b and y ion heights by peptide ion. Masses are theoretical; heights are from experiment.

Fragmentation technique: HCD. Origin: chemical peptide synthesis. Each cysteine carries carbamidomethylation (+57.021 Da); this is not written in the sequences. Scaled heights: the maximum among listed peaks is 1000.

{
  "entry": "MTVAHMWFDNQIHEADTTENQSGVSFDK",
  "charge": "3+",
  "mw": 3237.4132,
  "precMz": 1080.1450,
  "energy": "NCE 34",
  "mzs": [147.1128,233.0954,262.1397,332.1638,403.2010,409.2082,496.2402,502.7277,540.2599,595.3086,617.2626,652.3301,671.3004,739.3621,857.3797,963.9167,981.4636,1004.4481,1119.4750,1250.5365,1312.6016,1361.5765,1427.6285,1474.6606,1498.6656,1627.7083,1764.7671],
  "intensities": [485,466,546,182,134,240,1000,101,565,224,123,186,479,560,261,106,153,124,177,169,258,418,134,190,381,149,231],
  "ion": ["y1","b2","y2","b3","b4","y3","y4","b8^2","b5","y5","b10^2","y6","b6","y7","b7","b16^2","y9","b8","b9","b21^2","y12","b11","y13","b12","y14","y15","y16"]
}

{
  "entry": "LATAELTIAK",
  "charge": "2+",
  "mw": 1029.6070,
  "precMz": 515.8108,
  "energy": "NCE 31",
  "mzs": [147.1128,185.1284,218.1499,286.1761,331.2340,373.2263,432.2816,545.3657,599.3399,674.4083,745.4454,813.4716,846.4931,917.5302],
  "intensities": [666,1000,177,232,132,65,364,353,45,588,254,215,997,190],
  "ion": ["y1","b2","y2","b3","y3","y7^2","y4","y5","b6","y6","y7","b8","y8","y9"]
}

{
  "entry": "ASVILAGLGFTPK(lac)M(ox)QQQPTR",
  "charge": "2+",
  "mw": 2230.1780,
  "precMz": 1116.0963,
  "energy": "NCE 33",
  "mzs": [159.0764,175.1190,258.1448,371.2289,373.2194,484.3130,501.2780,555.3501,612.3715,1201.5994,1302.6471,1449.7155,1506.7369,1676.8424,1747.8796],
  "intensities": [165,520,505,784,674,210,184,260,259,1000,760,311,984,479,191],
  "ion": ["b2","y1","b3","b4","y3","b5","y4","b6","b7","y9","y10","y11","y12","y14","y15"]
}

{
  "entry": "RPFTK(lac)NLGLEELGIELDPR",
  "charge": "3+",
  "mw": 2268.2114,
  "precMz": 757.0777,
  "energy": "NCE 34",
  "mzs": [175.1190,254.1611,272.1717,315.1663,351.7003,371.7083,387.1987,400.2191,401.2296,408.7218,456.7611,465.2638,493.7745,500.2827,502.2773,521.2824,550.3166,614.8379,629.3253,670.8564,679.3591,702.3933,727.3985,735.9012,764.4119,799.4308,816.4363,885.4753,912.5149,929.5203,986.5418,1041.5575,1099.6259,1170.6001,1228.6685,1283.6842,1340.7056,1357.7111,1453.7897,1470.7952,1527.8165,1640.9006],
  "intensities": [82,34,1000,9,5,2,11,4,18,32,6,43,84,32,16,2,50,55,85,12,40,33,5,9,14,277,87,3,75,76,269,44,120,37,86,8,24,126,3,9,39,4],
  "ion": ["y1","b2","y2","y5^2","b5^2","y6^2","y3","y7^2","b3","b6^2","y8^2","b7^2","b8^2","y4","b4","y9^2","b9^2","b10^2","y5","y12^2","b11^2","b5","y13^2","b12^2","b13^2","y7","b6","b15^2","y8","b7","b8","y9","b9","y10","b10","y11","y12","b11","y13","b12","b13","b14"]
}

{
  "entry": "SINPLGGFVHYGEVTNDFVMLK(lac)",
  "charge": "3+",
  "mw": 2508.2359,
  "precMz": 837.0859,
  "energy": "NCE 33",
  "mzs": [110.0706,201.1234,315.1663,735.8724,992.9773,1049.5193,1098.0457,1324.6454,1470.7375,1487.7086,1624.7676],
  "intensities": [417,1000,448,253,352,216,155,433,264,348,205],
  "ion": ["y1^2","b2","b3","b14^2","y17^2","y18^2","y19^2","y11","b14","y12","y13"]
}

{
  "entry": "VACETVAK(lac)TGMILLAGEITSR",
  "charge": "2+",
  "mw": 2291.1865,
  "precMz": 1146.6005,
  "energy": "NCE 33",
  "mzs": [171.1128,175.1190,262.1510,363.1987,476.2827,561.2337,605.3253,662.3468,733.3839,846.4680,959.5520,1072.6361,1089.5245,1203.6765,1260.6980,1361.7457,1561.8618,1632.8989,1731.9673,1833.0150],
  "intensities": [78,218,72,126,158,18,41,378,400,312,380,243,17,158,834,1000,476,799,166,70],
  "ion": ["b2","y1","y2","y3","y4","b5","y5","y6","y7","y8","y9","y10","b10","y11","y12","y13","y14","y15","y16","y17"]
}

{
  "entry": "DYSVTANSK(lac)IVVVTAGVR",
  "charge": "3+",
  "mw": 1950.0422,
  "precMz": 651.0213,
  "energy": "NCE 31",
  "mzs": [175.1190,279.0975,331.2088,366.1296,402.2459,465.1980,503.2936,602.3621,701.4304,800.4988,839.4384,913.5829,1038.4739,1113.6990,1200.7311],
  "intensities": [1000,110,187,80,106,45,441,585,562,351,60,239,54,9,26],
  "ion": ["y1","b2","y3","b3","y4","b4","y5","y6","y7","y8","b16^2","y9","b9","y10","y11"]
}

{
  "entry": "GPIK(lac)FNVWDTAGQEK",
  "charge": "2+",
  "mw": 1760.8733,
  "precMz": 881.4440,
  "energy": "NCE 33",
  "mzs": [147.1128,155.0815,268.1656,276.1554,404.2140,461.2354,468.2816,532.2725,565.2875,615.3501,615.8113,633.3203,729.3930,747.8648,748.3472,828.4614,934.4265,1014.5407,1033.4949,1147.5378,1294.6062,1494.7223,1607.8064],
  "intensities": [94,839,256,123,82,533,423,307,44,142,11,634,51,12,486,93,1000,26,377,703,894,356,49],
  "ion": ["y1","b2","b3","y2","y3","y4","b4","y5","b9^2","b5","b10^2","y6","b6","y12^2","y7","b7","y8","b8","y9","y10","y11","y12","y13"]
}

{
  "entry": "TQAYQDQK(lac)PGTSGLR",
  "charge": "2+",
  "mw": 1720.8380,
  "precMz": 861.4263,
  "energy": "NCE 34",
  "mzs": [175.1190,230.1135,288.2030,301.1506,345.2245,432.2565,464.2140,533.3042,590.3256,592.2725,687.3784,707.2995,887.4945,1015.5531,1130.5801,1258.6385,1421.7019,1492.7390],
  "intensities": [78,450,11,324,34,64,40,17,48,19,1000,19,197,236,344,264,186,228],
  "ion": ["y1","b2","y2","b3","y3","y4","b4","y5","y6","b5","y7","b6","y8","y9","y10","y11","y12","y13"]
}

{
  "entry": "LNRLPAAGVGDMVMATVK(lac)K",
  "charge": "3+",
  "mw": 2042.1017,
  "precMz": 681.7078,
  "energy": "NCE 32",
  "mzs": [147.1128,228.1343,347.2289,375.2149,384.2354,446.2973,446.7718,497.3195,532.7960,547.3450,594.3722,618.3821,647.8505,665.4093,736.4464,748.8892,749.4226,793.4679,830.4440,848.4910,892.5363,979.5315,1064.5847,1094.5585,1151.5798,1195.6252,1294.6936],
  "intensities": [224,175,318,170,363,129,14,19,407,343,31,213,84,62,254,38,1000,847,127,430,240,74,467,14,82,113,89],
  "ion": ["y1","b2","y2","y6^2","b3","y3","b9^2","b4","b11^2","y4","b5","y5","b13^2","b6","b7","b15^2","y6","b8","y16^2","y7","b9","y8","b11","y9","y10","b12","b13"]
}

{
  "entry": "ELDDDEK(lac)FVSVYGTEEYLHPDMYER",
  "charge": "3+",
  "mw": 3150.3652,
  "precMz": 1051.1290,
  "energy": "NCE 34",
  "mzs": [175.1190,243.1339,358.1609,947.4040,964.9178,1220.0474,1349.6107,1397.6130,1512.6741,1569.6956],
  "intensities": [1000,148,490,452,117,380,213,215,126,846],
  "ion": ["y1","b2","b3","y7","b16^2","b20^2","b11","y22^2","b12","b13"]
}

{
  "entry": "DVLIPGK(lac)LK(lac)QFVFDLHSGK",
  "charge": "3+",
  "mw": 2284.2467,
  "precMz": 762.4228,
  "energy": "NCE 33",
  "mzs": [147.1128,204.1343,215.1026,291.1663,328.1867,398.2342,402.2060,428.2252,441.2708,451.7402,525.2744,541.3093,589.3036,656.3362,689.3617,745.9037,803.4046,845.9618,874.4725,902.4730,922.9989,979.5410,1049.5415,1177.6000,1377.7162,1490.8002,1690.9163,1747.9377],
  "intensities": [44,27,1000,179,817,5,16,198,41,6,5,184,15,107,20,9,245,27,33,147,698,58,197,153,190,95,6,15],
  "ion": ["y1","y2","b2","y3","b3","b7^2","y7^2","y4","b4","y8^2","y9^2","y5","y10^2","y6","y11^2","y12^2","y7","y13^2","y14^2","y8","y15^2","y16^2","y9","y10","y11","y12","y13","y14"]
}